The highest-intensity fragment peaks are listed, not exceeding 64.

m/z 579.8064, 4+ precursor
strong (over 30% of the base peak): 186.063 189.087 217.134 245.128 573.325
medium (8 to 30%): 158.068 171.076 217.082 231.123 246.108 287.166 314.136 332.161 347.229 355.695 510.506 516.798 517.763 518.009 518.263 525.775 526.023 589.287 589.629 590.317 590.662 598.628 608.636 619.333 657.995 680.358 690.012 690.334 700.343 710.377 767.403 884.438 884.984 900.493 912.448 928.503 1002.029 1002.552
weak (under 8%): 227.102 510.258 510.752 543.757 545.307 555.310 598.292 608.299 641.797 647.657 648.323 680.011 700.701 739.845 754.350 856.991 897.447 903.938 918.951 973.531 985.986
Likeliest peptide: SEPFSPSLRPEPPK(cam)HPESIK, doubtful; else SEPFSPSLRPE(cam)PPKHPESIK, doubtful; else SEPFSPSLRPEPPKH(cam)PESIK, doubtful
The fragments leave the site open.
Precursor neutral mass: 2315.196 Da
Identified fragments (top candidate):
m/z 347.229: y3
m/z 573.325: y5
m/z 287.166: y5++
m/z 710.377: y6
m/z 355.695: y6++
m/z 545.307: y9++
m/z 884.984: y15++
m/z 590.317: y15+++
m/z 928.503: y16++
m/z 619.333: y16+++
m/z 1002.029: y17++
m/z 700.701: y18+++
m/z 217.082: b2
m/z 314.136: b3
m/z 555.310: y5-H2O
m/z 912.448: b16-NH3++
m/z 189.087: a2
m/z 332.161: internal-PFS

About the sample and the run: The sample was sourced from Homo sapiens. Experimental condition: strain: HEK293T; material: Myc-BRD4 immunoprecipitate gel band; genotype: overexpression of Myc-BRD4. Digestion enzyme: trypsin. These are HCD spectra acquired on Orbitrap Fusion Lumos.